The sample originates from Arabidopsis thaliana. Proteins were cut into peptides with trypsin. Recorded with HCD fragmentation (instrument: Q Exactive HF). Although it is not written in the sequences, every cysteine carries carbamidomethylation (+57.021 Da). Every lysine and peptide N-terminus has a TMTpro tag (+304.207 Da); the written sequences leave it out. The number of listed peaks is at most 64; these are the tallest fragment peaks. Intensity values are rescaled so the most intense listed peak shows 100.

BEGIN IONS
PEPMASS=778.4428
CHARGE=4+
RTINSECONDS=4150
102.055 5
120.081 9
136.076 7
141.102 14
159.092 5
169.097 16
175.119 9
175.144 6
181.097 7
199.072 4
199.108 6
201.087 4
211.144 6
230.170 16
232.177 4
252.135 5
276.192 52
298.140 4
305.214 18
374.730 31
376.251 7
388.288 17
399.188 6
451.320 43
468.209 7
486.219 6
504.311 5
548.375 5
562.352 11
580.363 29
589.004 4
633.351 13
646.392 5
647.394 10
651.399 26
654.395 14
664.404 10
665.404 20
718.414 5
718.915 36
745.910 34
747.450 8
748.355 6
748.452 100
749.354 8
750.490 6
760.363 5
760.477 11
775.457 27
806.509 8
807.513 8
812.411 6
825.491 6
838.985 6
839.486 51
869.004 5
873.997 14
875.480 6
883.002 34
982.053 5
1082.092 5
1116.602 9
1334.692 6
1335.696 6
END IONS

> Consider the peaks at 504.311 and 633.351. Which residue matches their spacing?
Delta = 129.040; match: glutamate (E) (residue mass 129.043).

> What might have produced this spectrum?
AQELEKELQSPTAESLPAEK, almost certain

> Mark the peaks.
748.452 (y4) | 839.486 (b9++) | 451.320 (y1) | 718.915 (b7++) | 883.002 (b10++) | 374.730 (y4++) | 580.363 (y2) | 775.457 (b8++) | 651.399 (y3) | 305.214 (whole tag) | 169.097 (int. PA) | 654.395 (b6++) | 141.102 (int. PA-CO) | 873.997 (b10-H2O++) | 633.351 (b3) | 562.352 (y2-H2O) | 1116.602 (b15-H2O++) | 376.251 (b1) | 181.097 (int. PT-H2O) | 875.480 (b5) | 211.144 (int. LP) | 399.188 (int. PTAE) | 486.219 (int. PTAES) | 199.108 (int. PT) | 982.053 (b12++) | 504.311 (b2) | 102.055 (immonium E) | 1082.092 (b14++) | 201.087 (int. AE) | 298.140 (int. PAE)

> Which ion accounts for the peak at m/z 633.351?
The peak at m/z 633.351 belongs to b3, i.e. the first 3 residues (AQE), charge 1+.

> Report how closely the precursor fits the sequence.
The deviation from the calculated m/z of 778.4405 is +3.0 ppm.